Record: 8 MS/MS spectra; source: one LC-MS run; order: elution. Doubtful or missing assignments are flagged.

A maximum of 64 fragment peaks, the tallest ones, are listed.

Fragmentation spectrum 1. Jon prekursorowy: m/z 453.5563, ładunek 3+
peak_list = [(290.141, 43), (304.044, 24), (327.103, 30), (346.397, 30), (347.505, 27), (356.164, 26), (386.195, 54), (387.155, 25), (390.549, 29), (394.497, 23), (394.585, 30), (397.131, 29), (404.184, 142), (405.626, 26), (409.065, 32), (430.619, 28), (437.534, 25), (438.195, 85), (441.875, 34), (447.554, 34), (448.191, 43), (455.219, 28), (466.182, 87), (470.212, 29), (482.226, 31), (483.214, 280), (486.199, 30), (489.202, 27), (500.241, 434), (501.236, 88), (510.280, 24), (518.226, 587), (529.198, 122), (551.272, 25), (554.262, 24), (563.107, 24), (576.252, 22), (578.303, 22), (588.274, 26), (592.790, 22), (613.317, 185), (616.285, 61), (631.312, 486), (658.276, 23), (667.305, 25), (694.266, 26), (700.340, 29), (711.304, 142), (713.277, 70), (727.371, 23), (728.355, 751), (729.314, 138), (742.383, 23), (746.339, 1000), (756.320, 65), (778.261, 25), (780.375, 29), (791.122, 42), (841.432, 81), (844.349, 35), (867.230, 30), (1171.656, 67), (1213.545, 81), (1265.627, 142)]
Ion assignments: 290.141 y2, 356.164 b6-NH3^2+, 386.195 b3, 387.155 y3-NH3, 404.184 y3, 447.554 prec-H2O^3+, 482.226 b4-H2O, 483.214 b4-NH3, 500.241 b4, 518.226 y4, 551.272 y9^2+, 613.317 b5, 631.312 y5, 728.355 b6, 729.314 y6-NH3, 746.339 y6, 841.432 b7, 1213.545 y10-NH3
Matches: {"KEQNIDLNNDR": "near certain"}
Modifications: none; Explained intensity: 70%

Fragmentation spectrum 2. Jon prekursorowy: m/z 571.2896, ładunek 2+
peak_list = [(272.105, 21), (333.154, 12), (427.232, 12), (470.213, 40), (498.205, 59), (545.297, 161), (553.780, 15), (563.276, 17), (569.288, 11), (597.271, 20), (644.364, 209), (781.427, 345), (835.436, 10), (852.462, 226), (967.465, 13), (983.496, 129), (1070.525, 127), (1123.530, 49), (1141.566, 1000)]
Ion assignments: 272.105 b3-H2O, 470.213 a5, 498.205 b5, 545.297 y4, 597.271 b6, 644.364 y5, 781.427 y6, 835.436 y7-NH3, 852.462 y7, 967.465 b9, 983.496 y8, 1070.525 y9, 1141.566 prec
Matches: {"ASMAHVEQIR": "near certain"}
Modifications: none; Explained intensity: 95%

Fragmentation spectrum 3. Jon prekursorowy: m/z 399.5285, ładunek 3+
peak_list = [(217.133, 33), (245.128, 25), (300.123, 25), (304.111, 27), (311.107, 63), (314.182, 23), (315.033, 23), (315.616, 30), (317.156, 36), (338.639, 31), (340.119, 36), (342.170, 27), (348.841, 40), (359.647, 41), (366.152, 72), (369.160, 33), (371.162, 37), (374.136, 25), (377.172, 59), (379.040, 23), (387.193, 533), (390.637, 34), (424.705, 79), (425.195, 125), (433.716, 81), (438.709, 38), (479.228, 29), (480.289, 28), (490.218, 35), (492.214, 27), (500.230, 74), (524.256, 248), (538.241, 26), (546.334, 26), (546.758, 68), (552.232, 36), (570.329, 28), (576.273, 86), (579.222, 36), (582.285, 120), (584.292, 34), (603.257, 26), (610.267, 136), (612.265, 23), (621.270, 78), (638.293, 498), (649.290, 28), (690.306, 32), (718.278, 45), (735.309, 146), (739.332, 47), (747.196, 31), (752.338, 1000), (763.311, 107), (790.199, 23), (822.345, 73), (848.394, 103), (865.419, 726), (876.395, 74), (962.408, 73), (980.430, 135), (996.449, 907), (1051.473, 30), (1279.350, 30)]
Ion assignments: 217.133 internal LM-CO, 245.128 internal LM, 387.193 y3, 424.705 y7-NH3^2+, 479.228 internal LNNH, 490.218 y8-NH3^2+, 524.256 y4, 546.758 y9-NH3^2+, 621.270 y5-NH3, 638.293 y5, 735.309 y6-NH3, 752.338 y6, 848.394 y7-NH3, 865.419 y7, 996.449 y8
Matches: {"SLMLNNHPDR": "near certain"}
Modifications: none; Explained intensity: 66%

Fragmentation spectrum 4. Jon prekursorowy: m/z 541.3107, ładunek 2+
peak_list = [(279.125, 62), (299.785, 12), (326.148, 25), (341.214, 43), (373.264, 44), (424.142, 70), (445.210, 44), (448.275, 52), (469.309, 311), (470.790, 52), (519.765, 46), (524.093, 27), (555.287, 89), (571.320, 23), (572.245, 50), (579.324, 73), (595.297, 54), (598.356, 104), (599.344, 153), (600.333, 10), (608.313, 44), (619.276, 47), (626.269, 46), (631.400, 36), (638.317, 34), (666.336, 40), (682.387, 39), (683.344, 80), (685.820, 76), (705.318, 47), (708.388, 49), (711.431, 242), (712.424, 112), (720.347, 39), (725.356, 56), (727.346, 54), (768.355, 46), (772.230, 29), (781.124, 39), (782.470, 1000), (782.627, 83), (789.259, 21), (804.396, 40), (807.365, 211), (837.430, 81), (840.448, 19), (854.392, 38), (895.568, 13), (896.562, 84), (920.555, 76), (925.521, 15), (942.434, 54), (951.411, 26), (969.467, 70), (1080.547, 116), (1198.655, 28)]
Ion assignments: 448.275 y8^2+, 469.309 y4, 595.297 b6-H2O, 598.356 y5, 711.431 y6, 782.470 y7, 895.568 y8
Matches: {"DAIAIEPPKK": "near certain"}
Modifications: none; Explained intensity: 40%

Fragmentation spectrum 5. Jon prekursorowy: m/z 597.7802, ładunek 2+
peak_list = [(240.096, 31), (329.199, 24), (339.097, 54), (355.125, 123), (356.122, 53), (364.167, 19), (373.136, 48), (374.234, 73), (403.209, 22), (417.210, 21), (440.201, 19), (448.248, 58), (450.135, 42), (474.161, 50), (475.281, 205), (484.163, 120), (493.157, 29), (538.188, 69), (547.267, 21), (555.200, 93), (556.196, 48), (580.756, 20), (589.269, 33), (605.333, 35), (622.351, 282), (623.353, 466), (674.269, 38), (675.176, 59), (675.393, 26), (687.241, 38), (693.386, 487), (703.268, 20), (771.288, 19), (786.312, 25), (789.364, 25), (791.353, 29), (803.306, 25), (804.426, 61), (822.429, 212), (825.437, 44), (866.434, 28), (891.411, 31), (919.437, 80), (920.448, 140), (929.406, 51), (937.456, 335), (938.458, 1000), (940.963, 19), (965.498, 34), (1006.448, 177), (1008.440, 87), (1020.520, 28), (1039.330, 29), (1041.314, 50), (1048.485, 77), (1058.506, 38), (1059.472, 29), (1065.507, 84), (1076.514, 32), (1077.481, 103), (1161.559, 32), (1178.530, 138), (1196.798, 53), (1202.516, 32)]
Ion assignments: 240.096 b2-H2O, 355.125 b3-H2O, 373.136 b3, 374.234 y3, 403.209 y7-NH3^2+, 475.281 y4, 484.163 b4-H2O, 555.200 b5-H2O, 589.269 prec-NH3^2+, 605.333 y5-NH3, 622.351 y5, 693.386 y6, 803.306 b7-H2O, 804.426 y7-H2O, 822.429 y7, 919.437 y8-H2O, 937.456 y8, 1048.485 y9-NH3, 1065.507 y9
Matches: {"EQDEAFTNLK": "near certain"}
Modifications: none; Explained intensity: 41%

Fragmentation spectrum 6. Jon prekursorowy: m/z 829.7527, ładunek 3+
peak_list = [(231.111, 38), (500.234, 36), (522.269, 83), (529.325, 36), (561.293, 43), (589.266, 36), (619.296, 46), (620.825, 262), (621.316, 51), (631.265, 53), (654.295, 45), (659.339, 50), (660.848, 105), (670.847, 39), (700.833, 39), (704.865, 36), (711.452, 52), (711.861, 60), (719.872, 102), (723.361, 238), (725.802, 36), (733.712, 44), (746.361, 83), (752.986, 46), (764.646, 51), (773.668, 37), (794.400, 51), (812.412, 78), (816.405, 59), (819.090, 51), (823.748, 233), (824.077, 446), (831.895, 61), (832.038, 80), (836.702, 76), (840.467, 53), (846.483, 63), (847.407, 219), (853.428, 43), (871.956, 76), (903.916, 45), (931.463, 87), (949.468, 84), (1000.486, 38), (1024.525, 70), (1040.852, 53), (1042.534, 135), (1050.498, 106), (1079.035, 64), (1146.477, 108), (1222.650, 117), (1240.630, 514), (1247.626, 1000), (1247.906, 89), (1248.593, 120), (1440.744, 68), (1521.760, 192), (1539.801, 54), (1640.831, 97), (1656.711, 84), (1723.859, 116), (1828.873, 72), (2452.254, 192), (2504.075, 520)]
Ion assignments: 500.234 internal PISSD, 561.293 b11-H2O^2+, 620.825 b12^2+, 659.339 y7, 660.848 b13-NH3^2+, 719.872 b14^2+, 723.361 y15^2+, 746.361 y8, 812.412 b16-NH3^2+, 816.405 y17^2+, 823.748 prec-H2O^3+, 824.077 prec-NH3^3+, 847.407 y9, 1024.525 b10-H2O, 1042.534 b10, 1222.650 b12-H2O, 1240.630 b12, 1247.626 y13, 1521.760 b15-H2O, 1539.801 b15, 1640.831 b16, 1723.859 b17-H2O
Matches: {"ETLKPISSDAPTPTTTTSPSAADAK": "very likely"}
Modifications: none; Explained intensity: 58%

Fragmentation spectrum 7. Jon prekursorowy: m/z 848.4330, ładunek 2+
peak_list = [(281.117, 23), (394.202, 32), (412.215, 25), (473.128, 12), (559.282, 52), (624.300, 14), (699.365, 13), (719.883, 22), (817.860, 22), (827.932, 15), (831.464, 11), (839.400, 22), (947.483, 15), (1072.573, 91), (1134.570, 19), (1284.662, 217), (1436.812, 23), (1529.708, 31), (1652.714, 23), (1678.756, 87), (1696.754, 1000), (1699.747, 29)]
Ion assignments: 394.202 b4-H2O, 412.215 b4, 624.300 b6, 699.365 y13^2+, 1072.573 y10, 1284.662 y12
Matches: {"NPSIPDPPGYTPALTR": "toss-up"}

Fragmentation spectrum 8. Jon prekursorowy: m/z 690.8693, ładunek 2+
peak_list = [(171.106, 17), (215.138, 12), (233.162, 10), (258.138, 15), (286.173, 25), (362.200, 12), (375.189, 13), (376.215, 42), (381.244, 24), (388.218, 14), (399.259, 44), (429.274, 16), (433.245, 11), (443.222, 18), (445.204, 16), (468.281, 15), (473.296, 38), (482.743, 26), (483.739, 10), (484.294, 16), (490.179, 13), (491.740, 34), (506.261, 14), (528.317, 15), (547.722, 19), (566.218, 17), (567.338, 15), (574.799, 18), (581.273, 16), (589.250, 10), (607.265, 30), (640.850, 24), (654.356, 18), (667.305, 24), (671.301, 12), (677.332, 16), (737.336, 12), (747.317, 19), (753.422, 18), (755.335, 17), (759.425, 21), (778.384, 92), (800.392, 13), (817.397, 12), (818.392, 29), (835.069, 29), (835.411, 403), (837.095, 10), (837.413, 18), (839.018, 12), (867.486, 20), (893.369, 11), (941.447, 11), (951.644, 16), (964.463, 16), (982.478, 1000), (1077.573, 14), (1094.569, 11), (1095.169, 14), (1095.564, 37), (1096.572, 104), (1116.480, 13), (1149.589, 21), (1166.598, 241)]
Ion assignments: 215.138 b2, 286.173 b3, 376.215 y4, 381.244 b4-H2O, 399.259 b4, 482.743 y10-H2O^2+, 491.740 y10^2+, 528.317 b5-H2O, 574.799 y12-H2O^2+, 778.384 y8, 817.397 y9-H2O, 818.392 y9-NH3, 835.411 y9, 964.463 y10-H2O, 982.478 y10, 1095.564 y11, 1149.589 y12-NH3, 1166.598 y12
Matches: {"TLAIFGSESVGTAK": "very likely"}
Modifications: none; Explained intensity: 71%

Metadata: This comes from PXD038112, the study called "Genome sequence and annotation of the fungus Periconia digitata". Taxon: Periconia digitata. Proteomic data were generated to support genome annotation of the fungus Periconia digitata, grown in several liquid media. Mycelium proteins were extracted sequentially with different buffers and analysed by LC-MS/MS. Sample details: strain: Y3 (CNCM I-4278); material: mycelium. Proteins were cut into peptides with trypsin. Acquired on timsTOF Pro.